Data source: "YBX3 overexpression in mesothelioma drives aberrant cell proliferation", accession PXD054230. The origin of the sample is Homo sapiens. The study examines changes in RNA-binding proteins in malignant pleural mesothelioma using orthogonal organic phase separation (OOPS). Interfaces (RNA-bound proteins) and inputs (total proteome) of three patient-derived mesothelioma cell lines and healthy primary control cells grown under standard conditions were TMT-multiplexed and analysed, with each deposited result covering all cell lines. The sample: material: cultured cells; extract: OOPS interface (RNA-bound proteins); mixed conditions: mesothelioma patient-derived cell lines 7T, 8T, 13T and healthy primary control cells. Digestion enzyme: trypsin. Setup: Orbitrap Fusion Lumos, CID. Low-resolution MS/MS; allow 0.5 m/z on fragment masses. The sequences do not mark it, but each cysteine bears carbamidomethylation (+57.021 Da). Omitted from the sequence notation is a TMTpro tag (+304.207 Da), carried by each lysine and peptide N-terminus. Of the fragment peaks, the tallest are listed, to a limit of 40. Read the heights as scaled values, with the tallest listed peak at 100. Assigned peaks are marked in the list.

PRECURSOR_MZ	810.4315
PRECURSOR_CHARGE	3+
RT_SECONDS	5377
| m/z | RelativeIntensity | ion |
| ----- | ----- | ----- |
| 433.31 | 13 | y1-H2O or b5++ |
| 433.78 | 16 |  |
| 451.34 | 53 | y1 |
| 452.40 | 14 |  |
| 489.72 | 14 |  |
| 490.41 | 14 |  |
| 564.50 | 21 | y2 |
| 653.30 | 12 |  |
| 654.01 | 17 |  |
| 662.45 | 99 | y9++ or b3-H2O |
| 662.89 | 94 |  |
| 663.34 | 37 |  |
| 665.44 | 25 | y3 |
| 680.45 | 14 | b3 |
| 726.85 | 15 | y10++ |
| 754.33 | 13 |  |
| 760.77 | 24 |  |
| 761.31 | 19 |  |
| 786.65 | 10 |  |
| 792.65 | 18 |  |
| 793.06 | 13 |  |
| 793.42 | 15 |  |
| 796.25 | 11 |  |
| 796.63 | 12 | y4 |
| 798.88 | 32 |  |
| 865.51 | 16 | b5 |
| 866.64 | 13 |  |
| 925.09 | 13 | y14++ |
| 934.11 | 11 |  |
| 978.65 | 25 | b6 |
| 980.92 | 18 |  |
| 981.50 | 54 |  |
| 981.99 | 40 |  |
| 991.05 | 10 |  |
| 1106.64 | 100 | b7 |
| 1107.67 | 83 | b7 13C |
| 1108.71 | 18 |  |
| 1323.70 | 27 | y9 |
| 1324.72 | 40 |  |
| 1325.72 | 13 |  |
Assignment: FEVQGLQPN[Deamidated]GEEMTLK
Estimated confidence: 95%
Molecular formula: C95[13C]14H175N21[15N]4O34S | Calculated mass: 2428.2805 Da | Precursor mass error: -3.2 ppm | Intensity explained: 47% | Taxon: Homo sapiens | Measured neutral mass: 2428.273 Da | Order taken from the database: F1-E2, Q4-G5, P8-E12